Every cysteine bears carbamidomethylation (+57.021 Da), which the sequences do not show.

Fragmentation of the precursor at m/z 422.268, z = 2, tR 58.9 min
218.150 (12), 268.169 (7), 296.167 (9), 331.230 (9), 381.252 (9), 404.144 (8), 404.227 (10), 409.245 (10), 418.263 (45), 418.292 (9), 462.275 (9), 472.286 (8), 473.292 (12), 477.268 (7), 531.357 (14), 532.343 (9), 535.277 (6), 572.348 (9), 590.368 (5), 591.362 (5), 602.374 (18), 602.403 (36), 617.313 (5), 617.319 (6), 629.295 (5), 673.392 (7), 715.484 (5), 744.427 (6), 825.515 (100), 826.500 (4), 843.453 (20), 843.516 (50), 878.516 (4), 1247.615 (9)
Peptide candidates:
  QLALSIAK (prob. 99%)
Formula: C38H70N10O11; Monoisotopic mass: 842.5226 Da; Share of listed intensity explained: 20%; Bonds covered: 5 of 7; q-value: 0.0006; Protein match: Purine nucleoside phosphorylase (D915_005516, A0A4E0RBR6); Residues: 174-181; Species: Fasciola hepatica; Neutral mass: 842.521 Da
Peak annotations: 418.26: y(4), 531.36: y(5), 218.15: y(2), 409.25: b(4)-NH3, 331.23: y(3), 715.48: y(7)

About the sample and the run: The sample under study is from Fasciola hepatica. The study characterises the protein cargo of extracellular vesicles released in vitro by adult Fasciola hepatica and isolated by a gravity flow dialysis method, comparing it with vesicles from differential centrifugation, and tests their immunomodulatory effects on murine dendritic cells. The deposited data are a shotgun proteomics identification of the gravity-flow vesicles. Sample details: material: extracellular vesicles from excretory-secretory products; time: adult stage, 5 h culture; extract: gravity flow dialysis isolation. The proteins were cleaved with trypsin.